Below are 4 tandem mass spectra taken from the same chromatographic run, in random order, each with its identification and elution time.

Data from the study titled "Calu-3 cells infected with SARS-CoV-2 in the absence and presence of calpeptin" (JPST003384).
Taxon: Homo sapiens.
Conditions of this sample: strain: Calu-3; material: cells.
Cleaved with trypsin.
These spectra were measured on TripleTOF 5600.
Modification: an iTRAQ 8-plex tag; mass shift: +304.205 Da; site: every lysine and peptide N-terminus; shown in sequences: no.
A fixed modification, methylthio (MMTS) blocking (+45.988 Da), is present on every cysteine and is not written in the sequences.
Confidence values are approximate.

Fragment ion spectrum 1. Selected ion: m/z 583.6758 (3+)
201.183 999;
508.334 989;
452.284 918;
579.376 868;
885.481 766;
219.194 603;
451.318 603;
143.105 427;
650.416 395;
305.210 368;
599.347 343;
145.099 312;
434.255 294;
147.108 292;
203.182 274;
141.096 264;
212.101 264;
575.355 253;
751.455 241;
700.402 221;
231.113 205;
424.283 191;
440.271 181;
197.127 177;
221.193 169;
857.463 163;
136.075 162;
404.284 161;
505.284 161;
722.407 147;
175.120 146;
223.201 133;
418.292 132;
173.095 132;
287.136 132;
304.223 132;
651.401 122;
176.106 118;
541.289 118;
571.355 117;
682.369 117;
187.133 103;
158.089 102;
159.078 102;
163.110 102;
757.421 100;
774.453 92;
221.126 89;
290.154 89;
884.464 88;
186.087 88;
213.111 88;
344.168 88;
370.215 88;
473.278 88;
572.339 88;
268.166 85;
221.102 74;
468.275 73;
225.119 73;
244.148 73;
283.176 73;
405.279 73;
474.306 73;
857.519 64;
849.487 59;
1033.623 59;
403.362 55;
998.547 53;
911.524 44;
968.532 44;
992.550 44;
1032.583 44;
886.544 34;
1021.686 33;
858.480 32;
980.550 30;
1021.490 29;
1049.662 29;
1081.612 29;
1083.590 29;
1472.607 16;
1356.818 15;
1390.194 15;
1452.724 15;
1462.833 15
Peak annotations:
y1 +K: 451.318
y2 +G: 508.334
y3 +A: 579.376
y4 +A: 650.416
y5 +T: 751.455
b1 +F: 452.284
b2 +F: 599.347
b3 +T: 700.402
b4 +G: 757.421
b5 +Q: 885.481
b6 +I: 998.547
y8-NH3: 1032.583
b6-H2O: 980.550
b7-H2O: 1081.612
a1: 424.283
a2: 571.355
int. TGQ: 287.136
tag ion: 305.210
Sequence: FFTGQITAAGK
Match confidence: 99%
RT: 44.0 min

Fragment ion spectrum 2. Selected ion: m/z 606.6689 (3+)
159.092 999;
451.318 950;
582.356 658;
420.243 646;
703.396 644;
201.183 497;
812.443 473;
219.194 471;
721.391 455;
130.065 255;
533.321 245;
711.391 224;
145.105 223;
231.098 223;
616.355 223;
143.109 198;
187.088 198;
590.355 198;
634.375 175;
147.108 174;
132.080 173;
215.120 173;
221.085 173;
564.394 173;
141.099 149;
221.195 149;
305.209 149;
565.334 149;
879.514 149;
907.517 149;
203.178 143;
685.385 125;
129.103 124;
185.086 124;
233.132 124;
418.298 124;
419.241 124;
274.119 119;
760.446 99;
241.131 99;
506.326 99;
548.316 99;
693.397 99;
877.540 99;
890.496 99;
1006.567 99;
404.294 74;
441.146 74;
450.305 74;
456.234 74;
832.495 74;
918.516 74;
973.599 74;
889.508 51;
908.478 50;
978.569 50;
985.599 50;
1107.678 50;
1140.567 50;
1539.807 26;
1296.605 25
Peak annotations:
y1 +K: 451.318
y2 +M: 582.356
y3 +E: 711.391
y4 +T: 812.443
b1 +D: 420.243
b2 +L: 533.321
b3 +T: 634.375
b4 +S: 721.391
b6 +WV: 1006.567
y2-NH3: 565.334
y3-H2O: 693.397
b3-H2O: 616.355
b4-H2O: 703.396
int. TE: 231.098
int. SW: 274.119
imm. W: 159.092
tag ion: 305.209
Sequence: DLTSWVTEMK
Match confidence: 99%
RT: 50.8 min

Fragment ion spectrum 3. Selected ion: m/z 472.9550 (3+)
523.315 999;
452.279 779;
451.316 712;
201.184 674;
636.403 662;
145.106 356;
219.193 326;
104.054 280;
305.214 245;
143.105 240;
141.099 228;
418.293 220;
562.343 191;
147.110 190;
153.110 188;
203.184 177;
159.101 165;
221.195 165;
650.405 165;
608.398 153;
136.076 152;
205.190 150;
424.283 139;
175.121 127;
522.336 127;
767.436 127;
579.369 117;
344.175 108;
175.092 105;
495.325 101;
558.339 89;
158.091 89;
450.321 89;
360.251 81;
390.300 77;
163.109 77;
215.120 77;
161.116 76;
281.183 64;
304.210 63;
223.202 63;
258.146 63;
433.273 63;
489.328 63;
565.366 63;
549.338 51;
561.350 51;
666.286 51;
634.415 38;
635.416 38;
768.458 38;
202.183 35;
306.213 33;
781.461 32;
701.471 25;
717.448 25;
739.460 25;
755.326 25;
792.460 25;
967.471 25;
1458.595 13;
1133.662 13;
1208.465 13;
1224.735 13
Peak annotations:
y1 +K: 451.316
y2 +Q: 579.369
y3 +A: 650.405
y4 +M: 781.461
b1 +F: 452.279
b2 +A: 523.315
b3 +L: 636.403
b4 +M: 767.436
y2-NH3: 562.343
a1: 424.283
a2: 495.325
a3: 608.398
imm. M: 104.054
Sequence: FALMAQK
Match confidence: 99%
RT: 42.8 min

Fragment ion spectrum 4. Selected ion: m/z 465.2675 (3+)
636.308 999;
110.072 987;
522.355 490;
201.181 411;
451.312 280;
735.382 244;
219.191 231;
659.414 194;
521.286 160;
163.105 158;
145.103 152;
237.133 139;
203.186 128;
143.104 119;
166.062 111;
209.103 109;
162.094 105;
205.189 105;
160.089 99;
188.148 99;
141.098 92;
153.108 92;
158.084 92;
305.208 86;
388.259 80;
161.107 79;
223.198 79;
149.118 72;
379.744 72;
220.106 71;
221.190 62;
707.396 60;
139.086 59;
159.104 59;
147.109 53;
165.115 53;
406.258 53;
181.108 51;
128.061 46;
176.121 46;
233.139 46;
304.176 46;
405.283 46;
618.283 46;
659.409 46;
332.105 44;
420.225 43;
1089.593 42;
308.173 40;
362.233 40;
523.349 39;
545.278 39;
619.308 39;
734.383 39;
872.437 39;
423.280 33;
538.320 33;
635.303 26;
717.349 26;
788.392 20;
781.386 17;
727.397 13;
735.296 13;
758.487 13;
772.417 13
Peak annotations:
y1 +K: 451.312
y2 +A: 522.355
y3 +H: 659.414
y4 +V: 758.487
y4++: 379.744
b1 +T: 406.258
b2 +D: 521.286
b3 +D: 636.308
b4 +V: 735.382
b5 +H: 872.437
int. HA-CO: 181.108
int. HA: 209.103
int. VH: 237.133
int. VHA: 308.173
imm. H: 110.072
Sequence: TDDVHAK
Match confidence: 99%
RT: 22.8 min